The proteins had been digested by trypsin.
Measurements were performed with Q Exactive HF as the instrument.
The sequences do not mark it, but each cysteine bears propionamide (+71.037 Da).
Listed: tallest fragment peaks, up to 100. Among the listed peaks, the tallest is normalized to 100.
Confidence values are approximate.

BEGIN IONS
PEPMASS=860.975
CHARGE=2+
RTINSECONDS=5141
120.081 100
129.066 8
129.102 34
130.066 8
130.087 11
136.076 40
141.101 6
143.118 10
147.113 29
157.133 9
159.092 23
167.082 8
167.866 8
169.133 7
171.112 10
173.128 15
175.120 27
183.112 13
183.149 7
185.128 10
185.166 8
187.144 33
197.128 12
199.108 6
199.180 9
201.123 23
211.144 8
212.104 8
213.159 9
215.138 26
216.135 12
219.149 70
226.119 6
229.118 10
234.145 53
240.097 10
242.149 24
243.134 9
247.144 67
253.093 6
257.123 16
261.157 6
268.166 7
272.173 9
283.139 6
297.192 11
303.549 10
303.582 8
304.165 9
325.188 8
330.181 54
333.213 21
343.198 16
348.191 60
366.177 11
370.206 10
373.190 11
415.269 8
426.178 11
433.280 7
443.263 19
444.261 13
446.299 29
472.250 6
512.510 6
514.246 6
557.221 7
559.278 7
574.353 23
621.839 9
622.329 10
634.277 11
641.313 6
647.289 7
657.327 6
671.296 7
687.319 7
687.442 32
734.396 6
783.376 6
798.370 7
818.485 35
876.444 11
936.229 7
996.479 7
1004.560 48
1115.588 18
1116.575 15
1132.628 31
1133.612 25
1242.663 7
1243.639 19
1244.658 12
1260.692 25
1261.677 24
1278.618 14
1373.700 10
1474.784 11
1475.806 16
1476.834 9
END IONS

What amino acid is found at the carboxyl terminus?
K, lysine.

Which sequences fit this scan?
FVTLQQWMLQLVSK (99%)

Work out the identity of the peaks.
120.081 immonium F, 129.102 y1-H2O, 130.087 y1-NH3, 147.113 y1, 159.092 immonium W, 173.128 internal VT-CO, 183.112 internal VT-H2O, 185.166 internal LV-CO, 187.144 internal TL-CO, 197.128 internal TL-H2O, 201.123 internal VT, 213.159 internal LV, 215.138 internal TL, 216.135 y2-H2O, 219.149 a2, 234.145 y2, 242.149 internal LQ, 247.144 b2, 257.123 internal QQ, 325.188 internal TLQ-H2O, 330.181 b3-H2O, 333.213 y3, 343.198 internal TLQ, 348.191 b3, 370.206 internal LQQ, 373.190 internal MLQ, 443.263 b4-H2O, 446.299 y4, 574.353 y5, 621.839 y10-H2O^2+, 622.329 y10-NH3^2+, 687.442 y6, 818.485 y7, 1004.560 y8, 1115.588 y9-NH3, 1132.628 y9, 1242.663 y10-H2O, 1243.639 y10-NH3, 1260.692 y10

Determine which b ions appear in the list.
b2 and b3.

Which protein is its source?
ATP synthase F(0) complex subunit a (MT-ATP6, P00847), residues 42 to 55; it is shared, with other genes numbering 2.

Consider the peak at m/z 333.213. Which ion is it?
Ion: y3. m/z: 333.213. Corresponds to the last 3 residues (VSK), charge 1+.

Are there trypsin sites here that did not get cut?
None present.